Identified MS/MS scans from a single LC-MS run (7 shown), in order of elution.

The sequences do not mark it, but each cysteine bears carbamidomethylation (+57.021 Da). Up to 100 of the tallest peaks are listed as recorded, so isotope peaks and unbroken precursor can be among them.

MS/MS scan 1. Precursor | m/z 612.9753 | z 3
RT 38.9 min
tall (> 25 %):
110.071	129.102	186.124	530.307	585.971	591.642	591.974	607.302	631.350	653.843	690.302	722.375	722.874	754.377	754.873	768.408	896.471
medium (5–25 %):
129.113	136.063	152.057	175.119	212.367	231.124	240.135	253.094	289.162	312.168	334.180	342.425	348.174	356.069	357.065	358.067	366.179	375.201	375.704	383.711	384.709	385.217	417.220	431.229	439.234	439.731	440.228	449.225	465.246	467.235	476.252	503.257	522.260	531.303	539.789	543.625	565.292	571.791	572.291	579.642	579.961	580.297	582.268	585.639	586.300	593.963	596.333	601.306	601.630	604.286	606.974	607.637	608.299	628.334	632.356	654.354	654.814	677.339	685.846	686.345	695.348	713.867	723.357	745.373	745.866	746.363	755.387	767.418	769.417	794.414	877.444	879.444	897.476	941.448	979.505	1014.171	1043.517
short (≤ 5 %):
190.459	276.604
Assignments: 175.119 [y(1) +R], 289.162 [y(2) +N], 417.220 [y(3) +Q], 530.307 [y(4) +L], 631.350 [y(5) +T], 768.408 [y(6) +H], 384.709 [y(6)++], 896.471 [y(7) +Q], 1043.517 [y(8) +M[Oxidation]], 522.260 [y(8)++], 571.791 [y(9)++ +V], 628.334 [y(10)++ +L], 685.846 [y(11)++ +D], 754.377 [y(12)++ +H], 467.235 [b(5)], 582.268 [b(6) +D], 695.348 [b(7) +L], 348.174 [b(7)++], 794.414 [b(8) +V], 941.448 [b(9) +M[Oxidation]], 375.704 [y(6)-H2O++], 879.444 [y(7)-NH3], 979.505 [y(8)-CH4SO], 539.789 [y(9)-CH4SO++], 596.333 [y(10)-CH4SO++], 653.843 [y(11)-CH4SO++], 722.375 [y(12)-CH4SO++], 745.373 [y(12)-H2O++], 745.866 [y(12)-NH3++], 312.168 [b(4)-H2O], 449.225 [b(5)-H2O], 677.339 [b(7)-H2O], 591.642 [prec-CH4SO+++], 606.974 [prec-H2O+++], 607.302 [prec-NH3+++], 186.124 [int GK], 253.094 [int HD], 366.179 [int HDL], 465.246 [int HDLV], 110.071 [immonium H], 129.113 [immonium R], 572.291 [y(9)++ M+1], 591.974 [prec-CH4SO+++ M+1], 607.637 [prec-NH3+++ M+1], 632.356 [y(5) M+1], 686.345 [y(11)++ M+1], 722.874 [y(12)-CH4SO++ M+1], 746.363 [y(12)-NH3++ M+1], 754.873 [y(12)++ M+1], 769.417 [y(6) M+1], 897.476 [y(7) M+1]
Match: GSGKHDLVM[Oxidation]QHTLQNR
Confidence in the match: 0.99
Bond coverage: 12 of 15
Protein match: Mitochondrial escape protein 2 (YME2, P32843)
Position in protein: 390-405
Neutral mass: 1835.904 Da

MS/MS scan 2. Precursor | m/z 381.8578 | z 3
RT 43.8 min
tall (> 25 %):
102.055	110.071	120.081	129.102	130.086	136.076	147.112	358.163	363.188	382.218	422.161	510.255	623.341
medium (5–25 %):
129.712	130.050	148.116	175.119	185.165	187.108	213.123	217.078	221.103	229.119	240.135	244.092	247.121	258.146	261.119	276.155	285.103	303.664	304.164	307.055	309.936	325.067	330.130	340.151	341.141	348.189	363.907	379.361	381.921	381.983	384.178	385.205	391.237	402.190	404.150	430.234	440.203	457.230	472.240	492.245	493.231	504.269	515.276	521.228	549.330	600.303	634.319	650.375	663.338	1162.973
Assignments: 147.112 [y(1) +K], 276.155 [y(2) +E], 363.188 [y(3) +S], 510.255 [y(4) +F], 623.341 [y(5) +L], 430.234 [y(7)++ +HV], 285.103 [b(2) +M[Oxidation]H], 422.161 [b(3) +H], 521.228 [b(4) +V], 261.119 [b(4)++], 634.319 [b(5) +L], 129.102 [y(1)-H2O], 130.086 [y(1)-NH3], 258.146 [y(2)-H2O], 492.245 [y(4)-H2O], 493.231 [y(4)-NH3], 247.121 [y(4)-NH3++], 303.664 [y(5)-NH3++], 221.103 [b(2)-CH4SO], 358.163 [b(3)-CH4SO], 404.150 [b(3)-H2O], 457.230 [b(4)-CH4SO], 102.055 [immonium E], 110.071 [immonium H], 120.081 [immonium F], 148.116 [y(1) M+1]
Match: M[Oxidation]HHVLFSEK
Confidence in the match: 0.99
Bond coverage: 7 of 8
Protein match: MIOREX complex component 3 (MRX3, P38172)
Position in protein: 88-96
Neutral mass: 1142.552 Da

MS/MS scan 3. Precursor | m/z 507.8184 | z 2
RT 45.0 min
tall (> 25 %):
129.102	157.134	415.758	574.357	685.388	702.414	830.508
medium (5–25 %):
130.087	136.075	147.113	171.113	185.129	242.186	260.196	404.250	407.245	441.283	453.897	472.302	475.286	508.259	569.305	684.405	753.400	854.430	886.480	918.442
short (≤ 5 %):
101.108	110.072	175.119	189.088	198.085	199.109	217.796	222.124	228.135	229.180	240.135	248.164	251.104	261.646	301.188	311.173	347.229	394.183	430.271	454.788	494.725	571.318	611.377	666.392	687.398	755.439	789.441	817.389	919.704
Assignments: 147.113 [y(1) +K], 260.196 [y(2) +L], 347.229 [y(3) +S], 404.250 [y(4) +G], 475.286 [y(5) +A], 574.357 [y(6) +V], 702.414 [y(7) +Q], 830.508 [y(8) +K], 415.758 [y(8)++], 472.302 [y(9)++ +L], 185.129 [b(2) +AL], 441.283 [b(4) +KQ], 755.439 [b(8)], 129.102 [y(1)-H2O], 130.087 [y(1)-NH3], 242.186 [y(2)-H2O], 684.405 [y(7)-H2O], 685.388 [y(7)-NH3], 407.245 [y(8)-NH3++], 157.134 [a(2)], 171.113 [int VA], 228.135 [int QV], 101.108 [immonium K]
Match: ALKQVAGSLK
Confidence in the match: 0.99
Bond coverage: 9 of 9
Protein match: ATP synthase subunit alpha, mitochondrial (ATP1, P07251)
Position in protein: 419-428
Neutral mass: 1013.622 Da

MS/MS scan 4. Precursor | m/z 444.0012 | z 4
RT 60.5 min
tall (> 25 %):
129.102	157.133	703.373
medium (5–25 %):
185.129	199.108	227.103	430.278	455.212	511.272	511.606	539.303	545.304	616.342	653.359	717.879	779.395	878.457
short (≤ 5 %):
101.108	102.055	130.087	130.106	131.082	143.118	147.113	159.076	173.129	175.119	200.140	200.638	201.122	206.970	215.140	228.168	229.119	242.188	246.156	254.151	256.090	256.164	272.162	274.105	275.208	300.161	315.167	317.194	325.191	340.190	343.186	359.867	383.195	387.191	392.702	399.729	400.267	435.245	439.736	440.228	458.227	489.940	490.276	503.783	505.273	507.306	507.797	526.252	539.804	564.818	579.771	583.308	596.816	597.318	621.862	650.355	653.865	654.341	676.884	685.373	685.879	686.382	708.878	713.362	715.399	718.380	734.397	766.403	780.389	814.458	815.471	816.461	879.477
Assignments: 147.113 [y(1) +K], 275.208 [y(2) +K], 650.355 [y(5) +EM[Oxidation]V], 779.395 [y(6) +E], 878.457 [y(7) +V], 439.736 [y(7)++], 503.783 [y(8)++ +K], 539.303 [y(9)++ +A], 359.867 [y(9)+++], 596.816 [y(10)++ +D], 653.359 [y(11)++ +I], 717.879 [y(12)++ +E], 766.403 [y(13)++ +P], 511.272 [y(13)+++], 242.188 [b(2) +IK], 129.102 [y(1)-H2O], 130.087 [y(1)-NH3], 715.399 [y(6)-CH4SO], 507.306 [y(9)-CH4SO++], 564.818 [y(10)-CH4SO++], 685.879 [y(12)-CH4SO++], 708.878 [y(12)-H2O++], 340.190 [b(6)-NH3++], 101.108 [immonium K], 102.055 [immonium E], 130.106 [y(1)-H2O M+1], 511.606 [y(13)+++ M+1], 539.804 [y(9)++ M+1], 597.318 [y(10)++ M+1], 653.865 [y(11)++ M+1], 686.382 [y(12)-CH4SO++ M+1], 718.380 [y(12)++ M+1]
Match: IKPEIDAKVEEM[Oxidation]VKK
Confidence in the match: 0.90
Bond coverage: 11 of 14
Protein match: ATP synthase subunit d, mitochondrial (ATP7, P30902)
Position in protein: 142-156
Neutral mass: 1771.976 Da

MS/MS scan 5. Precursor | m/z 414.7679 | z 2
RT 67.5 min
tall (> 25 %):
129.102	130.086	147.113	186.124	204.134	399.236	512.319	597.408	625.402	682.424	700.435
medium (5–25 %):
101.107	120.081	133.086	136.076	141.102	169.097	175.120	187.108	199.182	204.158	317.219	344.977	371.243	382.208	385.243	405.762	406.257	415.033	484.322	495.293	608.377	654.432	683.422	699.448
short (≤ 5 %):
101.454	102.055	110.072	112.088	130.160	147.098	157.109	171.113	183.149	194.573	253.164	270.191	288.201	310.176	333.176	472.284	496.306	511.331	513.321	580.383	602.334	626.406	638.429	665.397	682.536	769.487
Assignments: 147.113 [y(1) +K], 204.134 [y(2) +G], 317.219 [y(3) +L], 270.191 [b(2) +RL], 399.236 [b(3) +E], 512.319 [b(4) +L], 625.402 [b(5) +L], 682.424 [b(6) +G], 129.102 [y(1)-H2O], 130.086 [y(1)-NH3], 186.124 [y(2)-H2O], 187.108 [y(2)-NH3], 253.164 [b(2)-NH3], 382.208 [b(3)-NH3], 495.293 [b(4)-NH3], 608.377 [b(5)-NH3], 665.397 [b(6)-NH3], 371.243 [a(3)], 484.322 [a(4)], 597.408 [a(5)], 654.432 [a(6)], 405.762 [prec-H2O++], 406.257 [prec-NH3++], 171.113 [int LG], 101.107 [immonium K], 102.055 [immonium E], 112.088 [immonium R-NH3], 513.321 [b(4) M+1], 626.406 [b(5) M+1], 683.422 [b(6) M+1]
Match: RLELLGK
Confidence in the match: 0.98
Bond coverage: 5 of 6
Neutral mass: 827.521 Da

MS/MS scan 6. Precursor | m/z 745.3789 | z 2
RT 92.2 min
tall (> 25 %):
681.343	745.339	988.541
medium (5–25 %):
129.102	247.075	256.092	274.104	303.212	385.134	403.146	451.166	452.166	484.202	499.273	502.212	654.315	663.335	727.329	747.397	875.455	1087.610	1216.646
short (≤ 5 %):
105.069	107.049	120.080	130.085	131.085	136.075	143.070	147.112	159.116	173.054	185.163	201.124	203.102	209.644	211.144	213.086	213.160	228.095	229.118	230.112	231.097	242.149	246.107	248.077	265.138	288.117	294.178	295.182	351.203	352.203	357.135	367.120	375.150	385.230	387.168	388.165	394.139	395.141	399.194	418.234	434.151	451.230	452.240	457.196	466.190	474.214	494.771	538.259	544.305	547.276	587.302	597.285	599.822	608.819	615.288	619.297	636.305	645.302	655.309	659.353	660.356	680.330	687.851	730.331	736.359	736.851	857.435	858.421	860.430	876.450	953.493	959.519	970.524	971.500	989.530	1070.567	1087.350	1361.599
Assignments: 147.112 [y(1) +K], 303.212 [y(2) +R], 418.234 [y(3) +D], 547.276 [y(4) +E], 660.356 [y(5) +I], 747.397 [y(6) +S], 875.455 [y(7) +Q], 988.541 [y(8) +L], 494.771 [y(8)++], 1087.610 [y(9) +V], 544.305 [y(9)++], 1216.646 [y(10) +E], 608.819 [y(10)++], 659.353 [y(11)++ +T], 687.851 [y(12)++ +G], 173.054 [b(2) +DG], 274.104 [b(3) +T], 403.146 [b(4) +E], 502.212 [b(5) +V], 615.288 [b(6) +L], 129.102 [y(1)-H2O], 130.085 [y(1)-NH3], 857.435 [y(7)-H2O], 858.421 [y(7)-NH3], 970.524 [y(8)-H2O], 971.500 [y(8)-NH3], 1070.567 [y(9)-NH3], 599.822 [y(10)-H2O++], 256.092 [b(3)-H2O], 385.134 [b(4)-H2O], 484.202 [b(5)-H2O], 597.285 [b(6)-H2O], 246.107 [a(3)], 375.150 [a(4)], 474.214 [a(5)], 587.302 [a(6)], 736.359 [prec-H2O++], 736.851 [prec-NH3++], 185.163 [int VL-CO], 201.124 [int SI], 203.102 [int TE-CO], 213.086 [int TE-H2O], 213.160 [int VL], 229.118 [int EV], 231.097 [int TE], 242.149 [int LQ], 288.117 [int GTE]
Match: DGTEVLQSIEDRK
Confidence in the match: 0.99
Bond coverage: 12 of 12
Protein match: Succinate dehydrogenase [ubiquinone] iron-sulfur subunit, mitochondrial (SDH2, P21801)
Position in protein: 159-171
Neutral mass: 1488.743 Da

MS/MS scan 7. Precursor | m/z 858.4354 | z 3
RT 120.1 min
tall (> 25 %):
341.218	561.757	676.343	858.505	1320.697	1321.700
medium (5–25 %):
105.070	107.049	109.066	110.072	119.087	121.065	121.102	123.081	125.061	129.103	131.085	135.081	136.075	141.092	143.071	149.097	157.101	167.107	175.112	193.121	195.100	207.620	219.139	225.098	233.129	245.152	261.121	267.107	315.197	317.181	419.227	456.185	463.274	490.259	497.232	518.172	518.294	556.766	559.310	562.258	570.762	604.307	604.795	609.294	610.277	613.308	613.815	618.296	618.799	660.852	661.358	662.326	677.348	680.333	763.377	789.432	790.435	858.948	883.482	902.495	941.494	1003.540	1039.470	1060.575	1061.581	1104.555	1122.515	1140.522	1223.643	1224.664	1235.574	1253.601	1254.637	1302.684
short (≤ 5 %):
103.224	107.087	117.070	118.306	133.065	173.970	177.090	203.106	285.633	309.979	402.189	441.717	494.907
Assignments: 419.227 [y(4)], 490.259 [y(5) +A], 676.343 [y(6) +W], 789.432 [y(7) +I], 902.495 [y(8) +L], 1003.540 [y(9) +T], 1060.575 [y(10) +G], 1223.643 [y(11) +Y], 1320.697 [y(12) +P], 660.852 [y(12)++], 267.107 [b(2) +HE], 680.333 [b(6)], 1039.470 [b(9) +TEE], 1140.522 [b(10) +T], 570.762 [b(10)++], 1253.601 [b(11) +I], 129.103 [y(1)-H2O], 1302.684 [y(12)-H2O], 662.326 [b(6)-H2O], 763.377 [b(7)-H2O], 1122.515 [b(10)-H2O], 561.757 [b(10)-H2O++], 1235.574 [b(11)-H2O], 618.296 [b(11)-H2O++], 618.799 [b(11)-NH3++], 233.129 [int PY-CO], 261.121 [int PY], 110.072 [immonium H], 136.075 [immonium Y], 562.258 [b(10)-H2O++ M+1], 661.358 [y(12)++ M+1], 677.348 [y(6) M+1], 790.435 [y(7) M+1], 1061.581 [y(10) M+1], 1321.700 [y(12) M+1]
Match: HEDGKITEETIPYGTLIWATGNK
Confidence in the match: 0.99
Bond coverage: 13 of 22
Protein match: Rotenone-insensitive NADH-ubiquinone oxidoreductase, mitochondrial (NDI1, P32340)
Position in protein: 320-342
Neutral mass: 2572.284 Da

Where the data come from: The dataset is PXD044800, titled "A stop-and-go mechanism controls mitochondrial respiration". Organism(s): Saccharomyces cerevisiae. The study asks how assembly of respiratory complex IV and ATP synthase (complex V) is coordinated in yeast mitochondria, identifying the protein Mra1 as a brake on complex IV assembly. Mitochondria from wild-type and knockout yeast were analysed by complexome profiling (blue-native gel slices) and by differential label-free proteomics of triplicate mitochondrial preparations. Mitochondria solubilised in digitonin for blue-native PAGE slices, or in Laemmli buffer for SDS-PAGE sections; in-gel tryptic digestion; nano-LC C18 reversed phase; Orbitrap Exploris 480, positive mode, data-dependent HCD MS/MS, label-free. Sample details: material: mitochondria. Enzyme: trypsin. Spectra were acquired on Orbitrap Exploris 480.